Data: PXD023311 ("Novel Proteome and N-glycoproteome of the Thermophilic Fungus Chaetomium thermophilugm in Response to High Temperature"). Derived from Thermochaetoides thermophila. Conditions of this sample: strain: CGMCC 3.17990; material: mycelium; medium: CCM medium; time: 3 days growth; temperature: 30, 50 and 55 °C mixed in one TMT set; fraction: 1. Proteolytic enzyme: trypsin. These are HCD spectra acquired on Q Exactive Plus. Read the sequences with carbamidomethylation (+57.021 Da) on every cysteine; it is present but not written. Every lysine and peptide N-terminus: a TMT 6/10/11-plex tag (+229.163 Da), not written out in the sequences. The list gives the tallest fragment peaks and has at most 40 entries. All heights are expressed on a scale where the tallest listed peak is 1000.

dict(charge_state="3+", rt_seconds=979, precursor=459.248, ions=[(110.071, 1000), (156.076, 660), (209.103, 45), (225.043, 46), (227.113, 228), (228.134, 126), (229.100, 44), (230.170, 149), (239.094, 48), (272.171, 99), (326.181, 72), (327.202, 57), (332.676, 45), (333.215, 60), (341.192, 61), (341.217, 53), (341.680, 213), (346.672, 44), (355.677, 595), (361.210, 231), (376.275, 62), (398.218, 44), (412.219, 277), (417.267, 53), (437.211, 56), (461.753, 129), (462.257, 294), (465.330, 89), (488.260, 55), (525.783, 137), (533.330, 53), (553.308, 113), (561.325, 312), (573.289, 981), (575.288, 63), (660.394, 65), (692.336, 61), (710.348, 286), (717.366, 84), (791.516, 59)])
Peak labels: 110.071 is H immonium, 156.076 is y1, 209.103 is y2-H2O, 227.113 is y2, 228.134 is internal VQ, 230.170 is cleaved tag, 326.181 is y3, 327.202 is internal VQV, 333.215 is a1, 341.217 is internal LVQ, 346.672 is b4-H2O++, 355.677 is b4++, 361.210 is b1, 412.219 is b5++, 437.211 is y4-NH3, 461.753 is b6++, 525.783 is b7++, 553.308 is y5, 573.289 is b3, 692.336 is b4-H2O, 710.348 is b4
Call: MPDHLVQVAH (very strong, 99%)
Modifications: only the fixed ones | Monoisotopic mass: 1374.7281 Da | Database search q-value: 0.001 | Protein match: Uncharacterized protein (CTHT_0024800, G0S5M5) | Location: 359-368 | Measured neutral mass: 1374.722 Da | Residues whose order the peaks leave open: P2-D3